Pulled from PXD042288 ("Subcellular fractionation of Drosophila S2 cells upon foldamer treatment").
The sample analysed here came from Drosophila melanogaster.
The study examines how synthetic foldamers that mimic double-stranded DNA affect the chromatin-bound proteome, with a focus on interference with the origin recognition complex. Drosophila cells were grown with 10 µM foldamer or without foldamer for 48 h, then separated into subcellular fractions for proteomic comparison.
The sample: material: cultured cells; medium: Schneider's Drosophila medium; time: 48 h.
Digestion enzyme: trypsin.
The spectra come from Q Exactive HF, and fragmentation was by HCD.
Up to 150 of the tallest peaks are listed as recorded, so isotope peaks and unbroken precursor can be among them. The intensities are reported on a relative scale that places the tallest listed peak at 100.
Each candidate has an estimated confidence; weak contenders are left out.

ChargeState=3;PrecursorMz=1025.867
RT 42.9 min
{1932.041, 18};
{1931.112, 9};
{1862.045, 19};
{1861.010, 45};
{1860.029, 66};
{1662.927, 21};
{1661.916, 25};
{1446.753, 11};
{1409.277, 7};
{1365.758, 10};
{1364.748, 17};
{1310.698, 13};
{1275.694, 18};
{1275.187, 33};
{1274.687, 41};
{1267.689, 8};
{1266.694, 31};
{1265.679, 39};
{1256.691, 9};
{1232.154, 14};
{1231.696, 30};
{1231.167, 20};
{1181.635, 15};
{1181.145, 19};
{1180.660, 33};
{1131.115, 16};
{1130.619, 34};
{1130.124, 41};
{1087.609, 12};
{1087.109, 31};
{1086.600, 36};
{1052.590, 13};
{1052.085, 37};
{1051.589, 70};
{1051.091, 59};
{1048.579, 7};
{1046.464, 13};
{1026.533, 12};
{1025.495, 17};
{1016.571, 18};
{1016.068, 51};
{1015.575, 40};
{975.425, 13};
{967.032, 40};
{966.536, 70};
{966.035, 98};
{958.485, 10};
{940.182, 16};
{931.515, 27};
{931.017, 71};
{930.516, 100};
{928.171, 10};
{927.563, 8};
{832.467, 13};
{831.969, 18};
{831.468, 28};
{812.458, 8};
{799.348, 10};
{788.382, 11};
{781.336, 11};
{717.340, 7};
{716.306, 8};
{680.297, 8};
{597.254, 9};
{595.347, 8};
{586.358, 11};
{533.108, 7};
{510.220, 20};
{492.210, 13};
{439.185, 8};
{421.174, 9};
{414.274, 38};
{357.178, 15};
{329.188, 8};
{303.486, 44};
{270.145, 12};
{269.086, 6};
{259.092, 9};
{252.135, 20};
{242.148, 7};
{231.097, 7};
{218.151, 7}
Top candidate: EEPTASTTSAAVAPTPTVVPAREPETAPVAK
ID confidence: secure
Could also be: none found
Explained intensity: 77%; Observed mass: 3074.579 Da
Annotated peaks: 218.151 -> y2, 414.274 -> y4, 586.358 -> y6, 812.458 -> y8, 1265.679 -> y12, 1364.748 -> y13, 1661.916 -> y16, 831.468 -> y16(2+), 1860.029 -> y18, 930.516 -> y18(2+), 966.035 -> y19(2+), 1015.575 -> y20(2+), 1051.091 -> y21(2+), 1086.600 -> y22(2+), 1130.124 -> y23(2+), 1180.660 -> y24(2+), 1231.167 -> y25(2+), 1274.687 -> y26(2+), 1409.277 -> y29(2+), 259.092 -> b2, 716.306 -> b7, 975.425 -> b10, 1046.464 -> b11, 439.185 -> b4-H2O, 510.220 -> b5-H2O, 597.254 -> b6-H2O, 799.348 -> b8-H2O, 231.097 -> a2, 242.148 -> internal AAV, 252.135 -> internal PTA-H2O, 270.145 -> internal PTA, 357.178 -> internal PTAS, 595.347 -> internal PTPTVV, 831.969 -> y16(2+) 13C, 832.467 -> y16(2+) 13C2, 931.017 -> y18(2+) 13C, 931.515 -> y18(2+) 13C2, 966.536 -> y19(2+) 13C, 967.032 -> y19(2+) 13C2, 1016.068 -> y20(2+) 13C, 1016.571 -> y20(2+) 13C2, 1051.589 -> y21(2+) 13C, 1052.085 -> y21(2+) 13C2, 1052.590 -> y21(2+) 13C3, 1087.109 -> y22(2+) 13C, 1087.609 -> y22(2+) 13C2, 1130.619 -> y23(2+) 13C, 1131.115 -> y23(2+) 13C2, 1275.187 -> y26(2+) 13C, 1275.694 -> y26(2+) 13C2, 1365.758 -> y13 13C, 1662.927 -> y16 13C